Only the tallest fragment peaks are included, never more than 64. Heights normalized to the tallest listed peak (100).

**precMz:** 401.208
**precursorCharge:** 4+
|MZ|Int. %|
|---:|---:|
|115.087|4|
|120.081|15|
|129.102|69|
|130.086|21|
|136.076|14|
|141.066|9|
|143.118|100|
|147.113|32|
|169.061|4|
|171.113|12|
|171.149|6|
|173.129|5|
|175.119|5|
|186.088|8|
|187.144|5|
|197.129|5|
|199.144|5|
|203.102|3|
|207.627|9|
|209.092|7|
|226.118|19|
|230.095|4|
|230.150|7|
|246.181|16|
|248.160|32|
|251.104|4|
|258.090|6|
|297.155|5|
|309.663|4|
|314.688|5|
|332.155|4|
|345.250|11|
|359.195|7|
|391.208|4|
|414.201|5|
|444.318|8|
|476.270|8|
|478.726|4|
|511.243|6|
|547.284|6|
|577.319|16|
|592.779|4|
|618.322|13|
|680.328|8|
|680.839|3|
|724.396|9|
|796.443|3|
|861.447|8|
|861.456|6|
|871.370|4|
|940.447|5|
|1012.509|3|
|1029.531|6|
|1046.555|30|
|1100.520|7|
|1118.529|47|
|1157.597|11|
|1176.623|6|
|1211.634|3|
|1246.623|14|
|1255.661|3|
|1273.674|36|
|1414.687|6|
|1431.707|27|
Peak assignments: 147.113: y1 +K, 248.160: y2 +T, 476.270: y4 +VE, 577.319: y5 +T, 861.447: y7 +HF, 511.243: y8 2+ +C[+57.0215], 1118.529: y9 +P, 1246.623: y10 +K, 680.839: y11 2+ +N, 1431.707: y12 +A, 171.113: b2 +GI, 129.102: y1-H2O, 130.086: y1-NH3, 230.150: y2-H2O, 359.195: y3-H2O, 1100.520: y9-H2O, 1414.687: y12-NH3, 143.118: a2, 186.088: internal AN, 230.095: internal PC[+57.0215]-CO, 258.090: internal PC[+57.0215], 120.081: immonium F
Rank 1: GIANKPC[+57.0215]HFTVETK
Chance of being right: 99%
Other possibilities: n/a
Modifications: carbamidomethylation on C7
Formula: C70H112N20O21S
Bonds covered: 10 of 13
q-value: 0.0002
Protein: Calponin-homology (CH) domain-containing protein (NEMVEDRAFT_v1g239614, A7RNL3)
Location: 1018-1031
Organism: Nematostella vectensis

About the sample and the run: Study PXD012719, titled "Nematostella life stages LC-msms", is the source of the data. The sample was sourced from Nematostella vectensis. The peptides result from digestion with trypsin. The spectra were recorded on Q Exactive. Peaks come from MaxQuant's processed lists, in which most multiply charged fragments are given as 1+.